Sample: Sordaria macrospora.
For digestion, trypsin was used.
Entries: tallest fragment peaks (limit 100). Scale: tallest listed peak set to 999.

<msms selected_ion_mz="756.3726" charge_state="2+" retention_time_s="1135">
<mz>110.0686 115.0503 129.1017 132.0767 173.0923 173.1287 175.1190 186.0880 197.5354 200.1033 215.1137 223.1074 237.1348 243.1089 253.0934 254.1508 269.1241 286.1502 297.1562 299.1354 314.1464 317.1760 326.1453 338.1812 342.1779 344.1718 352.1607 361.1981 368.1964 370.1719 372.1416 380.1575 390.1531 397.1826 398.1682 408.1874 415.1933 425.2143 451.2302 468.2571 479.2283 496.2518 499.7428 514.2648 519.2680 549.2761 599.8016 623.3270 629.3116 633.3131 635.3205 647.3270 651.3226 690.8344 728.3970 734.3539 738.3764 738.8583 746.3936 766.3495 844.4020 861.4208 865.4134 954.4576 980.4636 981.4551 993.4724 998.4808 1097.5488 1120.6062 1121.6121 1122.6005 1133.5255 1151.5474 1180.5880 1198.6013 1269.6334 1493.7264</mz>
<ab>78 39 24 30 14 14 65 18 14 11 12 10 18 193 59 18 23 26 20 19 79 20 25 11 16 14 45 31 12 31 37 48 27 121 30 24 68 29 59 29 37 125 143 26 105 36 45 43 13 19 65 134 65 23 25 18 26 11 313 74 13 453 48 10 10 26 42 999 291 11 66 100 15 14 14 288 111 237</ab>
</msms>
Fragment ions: 115.0503 b2; 173.0923 int AT; 175.1190 y1; 186.0880 int GQ; 200.1033 int QA; 215.1137 a3; 237.1348 int VH; 243.1089 b3; 253.0934 int HD; 286.1502 a4; 314.1464 b4; 338.1812 int TVH; 344.1718 y2-NH3; 352.1607 int VHD; 361.1981 y2; 397.1826 b5-H2O; 398.1682 b5-NH3; 415.1933 b5; 451.2302 int VHDV; 496.2518 b6-H2O; 499.7428 y8^2+; 514.2648 b6; 519.2680 y4; 549.2761 y9^2+; 599.8016 y10^2+; 623.3270 a7; 629.3116 y5-H2O; 633.3131 b7-H2O; 635.3205 y11^2+; 647.3270 y5; 651.3226 b7; 690.8344 y12-NH3^2+; 746.3936 y6; 766.3495 b8; 844.4020 y7-NH3; 861.4208 y7; 865.4134 b9; 980.4636 y8-H2O; 981.4551 y8-NH3; 993.4724 b10; 998.4808 y8; 1097.5488 y9; 1133.5255 b12-H2O; 1151.5474 b12; 1180.5880 y10-H2O; 1198.6013 y10; 1269.6334 y11
Assignment: GGQATVHDVQGTWR 0.99
Modifications: none
Molecular formula: C64H98N22O21
Mass error: +2.0 ppm
Explained intensity: 80%
Bonds covered: 11 of 13
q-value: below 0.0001
Specificity: one end was not made by the enzyme